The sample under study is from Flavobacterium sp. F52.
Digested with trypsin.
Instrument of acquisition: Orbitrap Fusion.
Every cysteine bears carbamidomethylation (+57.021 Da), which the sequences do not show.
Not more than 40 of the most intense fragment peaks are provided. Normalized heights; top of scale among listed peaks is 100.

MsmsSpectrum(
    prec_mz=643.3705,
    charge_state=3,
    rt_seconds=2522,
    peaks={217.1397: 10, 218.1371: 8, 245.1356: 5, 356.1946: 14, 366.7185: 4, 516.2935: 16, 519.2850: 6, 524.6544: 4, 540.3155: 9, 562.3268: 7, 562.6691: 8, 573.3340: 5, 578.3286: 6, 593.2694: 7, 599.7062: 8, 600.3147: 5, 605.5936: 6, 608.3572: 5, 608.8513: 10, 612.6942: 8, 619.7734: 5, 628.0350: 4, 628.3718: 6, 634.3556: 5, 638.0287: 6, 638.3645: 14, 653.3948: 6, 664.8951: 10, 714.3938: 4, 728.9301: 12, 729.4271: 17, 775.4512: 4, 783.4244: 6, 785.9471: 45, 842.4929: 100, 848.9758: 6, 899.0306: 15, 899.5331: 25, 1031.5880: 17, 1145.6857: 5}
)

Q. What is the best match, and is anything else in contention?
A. MIINQIAIPDKLNLFGK
Confidence: secure, 99%

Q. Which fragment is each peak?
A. 578.3286 = y5, 1031.5880 = y9, 516.2935 = y9++, 608.3572 = y11++, 664.8951 = y12++, 728.9301 = y13++, 785.9471 = y14++, 842.4929 = y15++, 899.0306 = y16++, 245.1356 = b2, 600.3147 = b5, 217.1397 = a2, 356.1946 = INQ internal, 729.4271 = y13++ 13C, 899.5331 = y16++ 13C

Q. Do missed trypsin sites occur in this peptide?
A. 1, on the C-terminal side of K11.